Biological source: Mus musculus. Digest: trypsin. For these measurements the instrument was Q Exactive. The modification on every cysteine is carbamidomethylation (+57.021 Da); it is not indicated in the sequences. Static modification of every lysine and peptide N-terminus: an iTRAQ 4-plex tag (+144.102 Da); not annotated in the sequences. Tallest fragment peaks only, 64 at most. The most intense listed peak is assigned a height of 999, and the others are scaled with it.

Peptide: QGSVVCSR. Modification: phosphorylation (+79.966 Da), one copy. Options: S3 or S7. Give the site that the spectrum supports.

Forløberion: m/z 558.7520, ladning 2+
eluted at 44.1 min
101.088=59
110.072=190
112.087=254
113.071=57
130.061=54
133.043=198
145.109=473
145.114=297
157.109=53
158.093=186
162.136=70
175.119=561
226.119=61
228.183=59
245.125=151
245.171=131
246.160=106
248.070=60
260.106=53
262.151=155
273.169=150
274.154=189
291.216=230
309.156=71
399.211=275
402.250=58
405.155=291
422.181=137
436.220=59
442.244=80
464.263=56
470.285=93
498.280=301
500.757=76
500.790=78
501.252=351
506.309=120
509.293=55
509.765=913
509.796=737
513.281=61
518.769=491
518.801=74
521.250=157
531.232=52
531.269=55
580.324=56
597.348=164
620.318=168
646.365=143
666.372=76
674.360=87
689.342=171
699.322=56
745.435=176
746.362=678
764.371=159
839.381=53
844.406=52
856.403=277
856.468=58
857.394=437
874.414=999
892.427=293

The site is S3, that is, QGS(+79.97)VVCSR. The fragment evidence, y2 at 262.151, y4 at 521.250 and y5 at 620.318, agrees with S3 but not with S7.

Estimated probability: 0.99
Fragment assignments: 112.087 -> imm R-NH3, 133.043 -> imm C(cam), 145.109 -> tag ion, 157.109 -> y1-H2O, 158.093 -> y1-NH3, 175.119 -> y1, 245.125 -> y2-NH3, 245.171 -> a1, 262.151 -> y2, 273.169 -> b1, 399.211 -> b3-H3PO4, 405.155 -> y3-NH3, 422.181 -> y3, 498.280 -> b4-H3PO4, 509.765 -> parent-H3PO4^2+, 521.250 -> y4, 597.348 -> b5-H3PO4, 620.318 -> y5, 689.342 -> y6-H3PO4, 746.362 -> y7-H3PO4, 844.406 -> b7-H3PO4